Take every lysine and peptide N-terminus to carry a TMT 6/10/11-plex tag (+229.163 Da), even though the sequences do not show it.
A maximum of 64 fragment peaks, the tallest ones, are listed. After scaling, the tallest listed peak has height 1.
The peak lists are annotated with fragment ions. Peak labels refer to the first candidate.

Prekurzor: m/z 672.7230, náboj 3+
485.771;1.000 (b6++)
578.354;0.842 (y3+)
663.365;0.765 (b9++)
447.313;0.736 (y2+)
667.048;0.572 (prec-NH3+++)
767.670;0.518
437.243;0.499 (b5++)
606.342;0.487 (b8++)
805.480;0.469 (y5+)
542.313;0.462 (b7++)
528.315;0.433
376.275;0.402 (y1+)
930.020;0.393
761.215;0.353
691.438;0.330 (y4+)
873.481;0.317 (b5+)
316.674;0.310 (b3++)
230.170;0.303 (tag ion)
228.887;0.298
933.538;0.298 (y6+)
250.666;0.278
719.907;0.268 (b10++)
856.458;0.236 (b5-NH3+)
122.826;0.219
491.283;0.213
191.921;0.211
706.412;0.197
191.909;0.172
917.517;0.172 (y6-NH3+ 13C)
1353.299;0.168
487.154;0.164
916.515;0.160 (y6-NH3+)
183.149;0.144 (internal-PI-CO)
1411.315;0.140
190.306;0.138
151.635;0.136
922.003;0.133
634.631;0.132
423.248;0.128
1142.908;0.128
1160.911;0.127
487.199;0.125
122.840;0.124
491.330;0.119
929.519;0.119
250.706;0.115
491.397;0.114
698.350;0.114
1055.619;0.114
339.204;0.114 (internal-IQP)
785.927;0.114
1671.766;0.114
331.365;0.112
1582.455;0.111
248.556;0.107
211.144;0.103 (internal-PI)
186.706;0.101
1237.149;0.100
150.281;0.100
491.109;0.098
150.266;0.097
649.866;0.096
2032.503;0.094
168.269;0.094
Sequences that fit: {"MRDIQPIQNLMAK": "99%"}
Modified residues: only the fixed ones
Chemical formula: C82[13C]8H156N22[15N]2O23S2
Precursor mass error: +2.3 ppm
Matched intensity: 56%
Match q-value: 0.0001
Neutral mass: 2015.147 Da
Order not fixed by the main ion series: M1-D3, I4-Q5

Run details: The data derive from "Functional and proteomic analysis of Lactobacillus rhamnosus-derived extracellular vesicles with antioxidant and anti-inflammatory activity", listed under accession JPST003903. The sample material stems from Lacticaseibacillus rhamnosus. Conditions of this sample: strain: BS-Pro-8 (KCTC 15876BP); material: bacterial vesicles (extracellular vesicles and cell-derived vesicles, pooled); method: TMT 6-plex, nano-LC C18, Orbitrap Exploris 480; tmt channels: extracellular vesicles and cell-derived vesicles. Digestion of the proteins employed trypsin. The technique used to fragment the peptides was HCD.